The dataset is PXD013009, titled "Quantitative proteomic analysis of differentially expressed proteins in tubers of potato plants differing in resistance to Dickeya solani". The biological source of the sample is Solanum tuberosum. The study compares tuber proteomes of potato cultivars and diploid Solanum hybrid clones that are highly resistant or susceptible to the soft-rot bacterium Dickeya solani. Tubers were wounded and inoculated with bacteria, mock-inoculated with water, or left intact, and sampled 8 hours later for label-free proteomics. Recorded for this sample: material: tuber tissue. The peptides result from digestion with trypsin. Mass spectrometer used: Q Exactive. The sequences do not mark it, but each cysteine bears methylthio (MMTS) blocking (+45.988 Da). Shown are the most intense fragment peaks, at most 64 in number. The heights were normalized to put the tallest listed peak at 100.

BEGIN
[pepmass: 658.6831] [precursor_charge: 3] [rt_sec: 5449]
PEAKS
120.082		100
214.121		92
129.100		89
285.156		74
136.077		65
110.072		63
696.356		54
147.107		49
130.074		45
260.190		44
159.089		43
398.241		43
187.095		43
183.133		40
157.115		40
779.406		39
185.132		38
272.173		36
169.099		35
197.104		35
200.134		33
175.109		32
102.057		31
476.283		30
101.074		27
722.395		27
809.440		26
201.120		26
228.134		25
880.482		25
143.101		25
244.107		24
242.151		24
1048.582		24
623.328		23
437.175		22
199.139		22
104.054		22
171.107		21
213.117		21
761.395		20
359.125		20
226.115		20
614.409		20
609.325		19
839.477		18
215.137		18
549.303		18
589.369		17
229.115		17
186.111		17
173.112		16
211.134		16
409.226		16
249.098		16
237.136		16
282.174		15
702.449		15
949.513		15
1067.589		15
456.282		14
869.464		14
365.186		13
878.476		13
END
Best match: VNLDNELQSMQLLSNKK, 90%
Mods: none | Theoretical neutral mass: 1973.0252 Da | Protein match: Nuclear RNA binding protein (LOC102590612, M1BTZ0) | Taxon: Solanum tuberosum | Precursor neutral mass: 1973.027 Da | Order not shown by the fragments: V1-N2, L3-Q8, S9-Q11, S14-K17
Fragment annotation:
immonium M 104.054
b2+ 214.121
y4+ 476.283
y5+ 589.369
y6+ 702.449
y9+ 1048.582